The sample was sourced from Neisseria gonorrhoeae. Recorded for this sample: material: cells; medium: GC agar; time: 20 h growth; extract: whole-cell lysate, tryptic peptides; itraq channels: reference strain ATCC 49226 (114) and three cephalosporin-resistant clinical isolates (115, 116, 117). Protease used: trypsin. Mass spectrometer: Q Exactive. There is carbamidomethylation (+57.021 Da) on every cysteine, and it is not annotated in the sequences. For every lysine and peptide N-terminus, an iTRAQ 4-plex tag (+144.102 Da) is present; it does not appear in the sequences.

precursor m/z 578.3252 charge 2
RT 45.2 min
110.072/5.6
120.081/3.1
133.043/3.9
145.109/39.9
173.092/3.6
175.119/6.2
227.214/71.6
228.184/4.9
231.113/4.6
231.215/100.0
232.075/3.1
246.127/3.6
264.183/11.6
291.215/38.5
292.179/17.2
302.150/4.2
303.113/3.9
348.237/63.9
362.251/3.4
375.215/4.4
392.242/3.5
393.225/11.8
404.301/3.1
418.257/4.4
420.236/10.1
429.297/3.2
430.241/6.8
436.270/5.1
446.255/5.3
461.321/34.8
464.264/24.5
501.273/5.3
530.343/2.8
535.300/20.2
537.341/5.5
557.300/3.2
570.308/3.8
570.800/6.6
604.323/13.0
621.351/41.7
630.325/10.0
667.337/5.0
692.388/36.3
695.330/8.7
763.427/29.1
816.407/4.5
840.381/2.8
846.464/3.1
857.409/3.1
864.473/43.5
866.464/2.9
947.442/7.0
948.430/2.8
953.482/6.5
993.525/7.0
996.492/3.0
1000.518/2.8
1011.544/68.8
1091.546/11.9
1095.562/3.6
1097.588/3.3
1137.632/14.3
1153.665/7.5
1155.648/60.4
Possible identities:
1. FTAACLGK	0.99
Modified residues: only the fixed ones; Calculated monoisotopic mass: 1154.6362 Da; Bond coverage: 7 of 7; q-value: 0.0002; Protein: Enoyl-[acyl-carrier-protein] reductase [NADH] (fabI, A0A1D3INF0); Protein positions: 173-180; Organism: Neisseria gonorrhoeae
Annotated peaks: 120.08 (imm. F); 133.04 (imm. C(cam)); 145.11 (intact tag); 173.09 (internal TA); 232.08 (internal AC); 264.18 (a1); 291.22 (y1); 292.18 (b1); 303.11 (internal AAC); 348.24 (y2); 375.22 (b2-H2O); 393.23 (b2); 436.27 (a3); 446.26 (b3-H2O); 461.32 (y3); 464.26 (b3); 535.30 (b4); 604.32 (y4-NH3); 621.35 (y4); 667.34 (a5); 692.39 (y5); 695.33 (b5); 763.43 (y6); 846.46 (y7-H2O); 864.47 (y7); 1155.65 (prec)